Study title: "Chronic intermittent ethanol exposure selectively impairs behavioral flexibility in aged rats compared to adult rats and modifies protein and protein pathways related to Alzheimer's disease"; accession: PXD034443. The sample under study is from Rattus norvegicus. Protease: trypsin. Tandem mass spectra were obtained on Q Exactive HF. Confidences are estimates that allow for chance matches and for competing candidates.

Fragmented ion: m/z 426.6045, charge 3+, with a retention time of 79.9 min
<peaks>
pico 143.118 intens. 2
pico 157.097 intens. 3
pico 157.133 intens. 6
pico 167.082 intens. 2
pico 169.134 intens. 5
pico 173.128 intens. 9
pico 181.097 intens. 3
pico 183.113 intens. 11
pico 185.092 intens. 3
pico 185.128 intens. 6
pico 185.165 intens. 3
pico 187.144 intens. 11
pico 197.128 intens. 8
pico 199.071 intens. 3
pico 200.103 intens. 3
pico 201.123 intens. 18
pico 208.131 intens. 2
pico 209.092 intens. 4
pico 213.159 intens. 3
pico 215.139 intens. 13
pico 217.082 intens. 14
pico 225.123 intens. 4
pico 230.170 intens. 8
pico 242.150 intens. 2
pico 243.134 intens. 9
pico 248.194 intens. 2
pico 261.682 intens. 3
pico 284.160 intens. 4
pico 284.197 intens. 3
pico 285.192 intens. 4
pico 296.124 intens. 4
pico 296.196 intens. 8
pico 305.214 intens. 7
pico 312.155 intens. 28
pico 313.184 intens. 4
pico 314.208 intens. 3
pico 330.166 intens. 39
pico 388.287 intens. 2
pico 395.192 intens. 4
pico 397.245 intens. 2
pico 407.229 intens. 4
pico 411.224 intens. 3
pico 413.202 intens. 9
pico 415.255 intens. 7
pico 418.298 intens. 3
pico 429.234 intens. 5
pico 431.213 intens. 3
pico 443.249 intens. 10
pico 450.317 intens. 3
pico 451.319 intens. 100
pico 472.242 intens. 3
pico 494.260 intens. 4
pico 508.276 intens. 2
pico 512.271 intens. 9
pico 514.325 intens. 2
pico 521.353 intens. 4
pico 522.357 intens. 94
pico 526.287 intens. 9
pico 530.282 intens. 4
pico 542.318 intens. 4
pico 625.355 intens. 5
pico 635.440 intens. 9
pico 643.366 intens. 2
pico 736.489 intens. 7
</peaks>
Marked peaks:
y1 +K[TMTpro]	451.319
y2 +A	522.357
y2^2+	261.682
y3 +L	635.440
y4 +T	736.489
b2 +LS	201.123
b3 +E	330.166
b4 +I	443.249
b5 +V	542.318
b6 +T	643.366
b2-H2O	183.113
b3-H2O	312.155
b6-H2O	625.355
a2	173.128
a4	415.255
a5	514.325
int(LA-CO)	157.133
int(LA)	185.128
int(IV-CO)	185.165
int(TL-CO)	187.144
int(TL-H2O)	197.128
int(SE-H2O)	199.071
int(IV)	213.159
int(TL)	215.139
int(SE)	217.082
int(EI-H2O)	225.123
int(EI)	243.134
int(IVT-H2O)	296.196
int(IVT)	314.208
int(SEIV)	429.234
whole tag	305.214
Interpretation: LSEIVTLAK[TMTpro] [0.99]
Modified residues: a TMTpro tag on K9
Molecular formula: C52[13C]7H105N11[15N]2O17
Monoisotopic mass: 1276.7927 Da
Mass error: -0.8 ppm
Intensity explained: 78%
Measured neutral mass: 1276.792 Da
Residues whose order the peaks leave open: L1-S2